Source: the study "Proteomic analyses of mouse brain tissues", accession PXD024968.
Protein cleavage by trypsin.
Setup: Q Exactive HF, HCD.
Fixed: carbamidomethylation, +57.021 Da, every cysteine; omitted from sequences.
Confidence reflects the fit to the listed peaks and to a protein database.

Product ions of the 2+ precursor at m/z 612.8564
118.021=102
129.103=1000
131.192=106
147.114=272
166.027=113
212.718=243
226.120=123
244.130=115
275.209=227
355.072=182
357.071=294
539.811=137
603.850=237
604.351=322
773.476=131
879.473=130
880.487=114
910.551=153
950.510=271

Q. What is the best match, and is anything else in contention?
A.
  KDAHSNLLAKK | confident

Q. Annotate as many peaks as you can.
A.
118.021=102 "unknown"
129.103=1000 "y1-H2O"
131.192=106 "unknown"
147.114=272 "y1"
166.027=113 "unknown"
212.718=243 "unknown"
226.120=123 "b2-H2O"
244.130=115 "b2"
275.209=227 "y2"
355.072=182 "unknown"
357.071=294 "unknown"
539.811=137 "b10++"
603.850=237 "precursor-H2O++"
604.351=322 "precursor-NH3++"
773.476=131 "unknown"
879.473=130 "b8"
880.487=114 "unknown"
910.551=153 "y8"
950.510=271 "b9"